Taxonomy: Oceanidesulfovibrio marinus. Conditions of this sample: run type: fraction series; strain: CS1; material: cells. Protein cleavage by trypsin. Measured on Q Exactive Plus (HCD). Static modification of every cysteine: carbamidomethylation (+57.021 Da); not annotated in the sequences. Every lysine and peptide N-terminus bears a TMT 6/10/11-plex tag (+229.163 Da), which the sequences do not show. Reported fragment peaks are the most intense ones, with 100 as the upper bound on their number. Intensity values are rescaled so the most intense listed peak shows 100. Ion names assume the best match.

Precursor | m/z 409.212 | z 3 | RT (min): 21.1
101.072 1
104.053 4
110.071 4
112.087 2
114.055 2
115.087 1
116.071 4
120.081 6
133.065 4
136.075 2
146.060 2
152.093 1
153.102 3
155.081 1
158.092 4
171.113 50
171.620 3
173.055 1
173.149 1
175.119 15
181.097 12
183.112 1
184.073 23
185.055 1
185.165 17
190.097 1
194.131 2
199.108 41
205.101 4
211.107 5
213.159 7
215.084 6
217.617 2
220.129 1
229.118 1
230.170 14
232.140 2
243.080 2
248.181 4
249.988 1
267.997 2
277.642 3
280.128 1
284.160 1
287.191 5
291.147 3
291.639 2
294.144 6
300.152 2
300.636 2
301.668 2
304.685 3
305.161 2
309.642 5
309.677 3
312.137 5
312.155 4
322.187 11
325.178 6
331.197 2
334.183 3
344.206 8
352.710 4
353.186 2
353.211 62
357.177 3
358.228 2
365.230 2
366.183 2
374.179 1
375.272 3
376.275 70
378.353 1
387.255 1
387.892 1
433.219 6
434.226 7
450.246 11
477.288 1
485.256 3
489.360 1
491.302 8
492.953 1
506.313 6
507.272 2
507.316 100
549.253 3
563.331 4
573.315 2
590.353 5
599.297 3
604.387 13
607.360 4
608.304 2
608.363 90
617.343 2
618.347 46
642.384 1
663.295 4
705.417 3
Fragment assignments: 175.119 is y1, 322.187 is y2, 450.246 is y3, 563.331 is y4, 287.191 is b1, 434.226 is b2, 549.253 is b3, 663.295 is b4, 158.092 is y1-NH3, 305.161 is y2-NH3, 433.219 is y3-NH3, 485.256 is b3-CH4SO, 599.297 is b4-CH4SO, 101.072 is immonium Q, 104.053 is immonium M, 112.087 is immonium R-NH3, 120.081 is immonium F, 230.170 is intact tag
Candidate: GM(ox)DNLQFR
Probability: 0.90
Modified residues: oxidation on M2
Neutral mass: 1224.614 Da
Order taken from the database: none